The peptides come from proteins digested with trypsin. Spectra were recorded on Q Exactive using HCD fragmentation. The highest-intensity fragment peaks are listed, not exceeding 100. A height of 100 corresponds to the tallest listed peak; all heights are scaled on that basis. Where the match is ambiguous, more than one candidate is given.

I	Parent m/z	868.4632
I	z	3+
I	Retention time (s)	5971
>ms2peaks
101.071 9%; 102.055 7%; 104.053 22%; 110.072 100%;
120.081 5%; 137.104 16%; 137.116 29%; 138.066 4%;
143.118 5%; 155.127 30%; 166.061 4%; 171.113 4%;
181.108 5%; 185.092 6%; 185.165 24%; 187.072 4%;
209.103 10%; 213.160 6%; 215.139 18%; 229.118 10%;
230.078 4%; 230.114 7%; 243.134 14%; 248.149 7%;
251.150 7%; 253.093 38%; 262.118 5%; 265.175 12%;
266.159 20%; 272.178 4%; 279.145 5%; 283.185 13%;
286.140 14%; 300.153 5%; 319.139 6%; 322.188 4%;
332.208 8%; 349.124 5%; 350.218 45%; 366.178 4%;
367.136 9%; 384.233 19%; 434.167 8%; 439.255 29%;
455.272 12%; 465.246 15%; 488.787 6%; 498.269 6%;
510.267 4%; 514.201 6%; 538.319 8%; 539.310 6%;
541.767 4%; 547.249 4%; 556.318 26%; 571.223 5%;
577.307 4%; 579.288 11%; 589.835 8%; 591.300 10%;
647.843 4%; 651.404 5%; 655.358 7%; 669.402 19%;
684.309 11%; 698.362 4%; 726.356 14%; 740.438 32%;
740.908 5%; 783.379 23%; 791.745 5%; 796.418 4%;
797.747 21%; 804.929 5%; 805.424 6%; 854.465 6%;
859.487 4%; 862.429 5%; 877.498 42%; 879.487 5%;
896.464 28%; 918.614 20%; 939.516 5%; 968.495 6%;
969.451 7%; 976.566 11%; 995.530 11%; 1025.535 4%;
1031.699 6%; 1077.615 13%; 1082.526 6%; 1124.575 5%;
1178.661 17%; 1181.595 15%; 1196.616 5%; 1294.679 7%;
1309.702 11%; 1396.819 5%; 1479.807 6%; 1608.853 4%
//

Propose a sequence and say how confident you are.
VIHDNFGIVEGLMTTVHAITATQK(+8)
How sure: 0.99

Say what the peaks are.
155.127 y1 +K(+8); 283.185 y2 +Q; 384.233 y3 +T; 455.272 y4 +A; 556.318 y5 +T; 669.402 y6 +I; 740.438 y7 +A; 877.498 y8 +H; 439.255 y8++; 976.566 y9 +V; 488.787 y9++; 1077.615 y10 +T; 539.310 y10++; 1178.661 y11 +T; 589.835 y11++; 1309.702 y12 +M; 655.358 y12++; 1479.807 y14 +GL; 1608.853 y15 +E; 804.929 y15++; 854.465 y16++ +V; 939.516 y18++ +GI; 797.747 y22+++; 213.160 b2 +VI; 350.218 b3 +H; 465.246 b4 +D; 579.288 b5 +N; 726.356 b6 +F; 783.379 b7 +G; 896.464 b8 +I; 995.530 b9 +V; 498.269 b9++; 1124.575 b10 +E; 1181.595 b11 +G; 591.300 b11++; 1294.679 b12 +L; 647.843 b12++; 137.116 y1-H2O; 265.175 y2-H2O; 266.159 y2-NH3; 859.487 y8-H2O; 796.418 y15-NH3++; 332.208 b3-H2O; 185.165 a2; 698.362 a6; 143.118 int GI-CO; 171.113 int GI; 181.108 int HA-CO; 187.072 int EG; 209.103 int HA; 215.139 int IT; 229.118 int VE; 230.078 int DN; 230.114 int TQ; 251.150 int IH; 253.093 int HD; 262.118 int NF; 286.140 int VEG; 300.153 int EGL; 319.139 int NFG; 322.188 int HAI; 366.178 int IHD; 367.136 int HDN; 434.167 int DNFG; 514.201 int HDNF; 101.071 imm(Q); 102.055 imm(E); 104.053 imm(M); 110.072 imm(H); 120.081 imm(F); 805.424 y15++ 13C